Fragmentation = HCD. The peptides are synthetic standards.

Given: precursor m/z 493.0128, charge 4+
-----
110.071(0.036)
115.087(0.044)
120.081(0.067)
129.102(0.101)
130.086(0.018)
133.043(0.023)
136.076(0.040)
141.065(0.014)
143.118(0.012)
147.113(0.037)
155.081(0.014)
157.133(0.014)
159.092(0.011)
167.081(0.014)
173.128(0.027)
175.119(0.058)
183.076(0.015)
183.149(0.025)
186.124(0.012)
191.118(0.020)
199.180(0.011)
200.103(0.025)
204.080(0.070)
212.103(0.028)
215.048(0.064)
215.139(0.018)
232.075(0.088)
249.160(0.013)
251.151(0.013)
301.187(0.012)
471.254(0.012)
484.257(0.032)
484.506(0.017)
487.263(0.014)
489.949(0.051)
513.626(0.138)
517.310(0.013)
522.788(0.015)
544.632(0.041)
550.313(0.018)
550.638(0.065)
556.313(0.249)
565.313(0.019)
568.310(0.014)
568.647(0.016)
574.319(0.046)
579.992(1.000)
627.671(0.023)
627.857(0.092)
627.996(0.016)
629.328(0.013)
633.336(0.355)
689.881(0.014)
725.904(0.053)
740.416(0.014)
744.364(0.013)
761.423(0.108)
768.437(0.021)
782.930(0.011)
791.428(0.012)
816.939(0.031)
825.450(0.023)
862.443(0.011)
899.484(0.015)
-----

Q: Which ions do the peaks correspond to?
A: 175.119 y1, 517.310 y4, 522.788 y8++, 627.857 y10++, 489.949 y12+++, 513.626 y13+++, 556.313 y14+++, 579.992 y15+++, 633.336 y16+++, 232.075 b2, 899.484 y7-NH3, 725.904 y12-NH3++, 761.423 y13-NH3++, 825.450 y14-NH3++, 204.080 a2, 200.103 internal-AQ, 133.043 imm C(cam), 159.092 imm W

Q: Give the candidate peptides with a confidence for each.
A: AC(cam)AQAGRPLQGWRTQLR, 99%

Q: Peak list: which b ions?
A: b2.

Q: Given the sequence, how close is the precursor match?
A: We calculate m/z 493.0129, so the error is -0.2 ppm.

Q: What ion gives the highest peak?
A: m/z 579.992 corresponds to y15+++, i.e. the last 15 residues (AQAGRPLQGWRTQLR), charge 3+.